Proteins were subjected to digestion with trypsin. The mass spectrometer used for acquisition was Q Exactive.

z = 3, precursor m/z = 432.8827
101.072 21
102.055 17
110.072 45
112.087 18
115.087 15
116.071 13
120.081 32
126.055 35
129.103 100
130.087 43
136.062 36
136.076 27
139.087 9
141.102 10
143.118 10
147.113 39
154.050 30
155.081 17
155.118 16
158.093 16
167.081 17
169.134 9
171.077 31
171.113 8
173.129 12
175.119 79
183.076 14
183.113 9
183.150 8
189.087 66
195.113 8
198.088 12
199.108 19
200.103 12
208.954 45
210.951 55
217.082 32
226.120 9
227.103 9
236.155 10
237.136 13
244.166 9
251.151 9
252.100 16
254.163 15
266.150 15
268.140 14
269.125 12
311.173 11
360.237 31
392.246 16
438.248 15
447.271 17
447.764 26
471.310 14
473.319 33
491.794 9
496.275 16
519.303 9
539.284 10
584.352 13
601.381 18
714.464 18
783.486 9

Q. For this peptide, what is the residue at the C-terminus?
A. Arginine, symbol R.

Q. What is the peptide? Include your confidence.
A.
  SEAQS[Phospho]LQLGKR: confident, 99%

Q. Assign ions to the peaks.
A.
ion	m/z
immonium Q	101.072
immonium E	102.055
immonium R-NH3	112.087
y1-NH3	158.093
y1	175.119
a2	189.087
b2	217.082
y3	360.237
y7-H3PO4++	392.246
y4	473.319
y9-H3PO4++	491.794
y5-NH3	584.352
y5	601.381
y6	714.464
y7-H3PO4	783.486

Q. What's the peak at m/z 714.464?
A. m/z 714.464, ion y6, the last 6 residues (LQLGKR), charge 1+.